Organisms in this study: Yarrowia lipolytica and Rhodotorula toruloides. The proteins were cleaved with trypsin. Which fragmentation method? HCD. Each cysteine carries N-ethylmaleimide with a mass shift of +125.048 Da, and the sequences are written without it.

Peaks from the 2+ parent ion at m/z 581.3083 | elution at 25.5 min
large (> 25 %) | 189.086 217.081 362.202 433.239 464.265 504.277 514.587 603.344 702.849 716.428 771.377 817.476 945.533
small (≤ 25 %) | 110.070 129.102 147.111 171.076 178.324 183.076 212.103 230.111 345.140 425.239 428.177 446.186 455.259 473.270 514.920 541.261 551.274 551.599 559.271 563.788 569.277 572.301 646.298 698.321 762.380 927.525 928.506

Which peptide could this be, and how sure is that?
SEQTLVAASQK
Match confidence: almost certain
Lower-ranked matches: none

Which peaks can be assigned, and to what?
y1-H2O+ = 129.102 | y1+ = 147.111 | a2+ = 189.086 | QT-H2O internal = 212.103 | b2+ = 217.081 | QT internal = 230.111 | b3+ = 345.140 | y3+ = 362.202 | b4-H2O+ = 428.177 | y4+ = 433.239 | b4+ = 446.186 | y9-H2O++ = 464.265 | y9++ = 473.270 | y5+ = 504.277 | b5-H2O+ = 541.261 | b5+ = 559.271 | parent-H2O++ = 572.301 | y6+ = 603.344 | y7+ = 716.428 | y8+ = 817.476 | y9-H2O+ = 927.525 | y9-NH3+ = 928.506 | y9+ = 945.533

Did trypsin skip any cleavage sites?
No site was missed.

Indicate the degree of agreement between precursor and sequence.
Error in ppm: -1.4 (calculated m/z 581.3091).

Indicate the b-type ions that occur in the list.
b2, b3, b4 and b5.

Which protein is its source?
chitin synthase (AAT19DRAFT_8908, A0A2T0AIQ8, Rhodotorula toruloides), residues 607 to 617 (other genes whose proteins hold it: 2).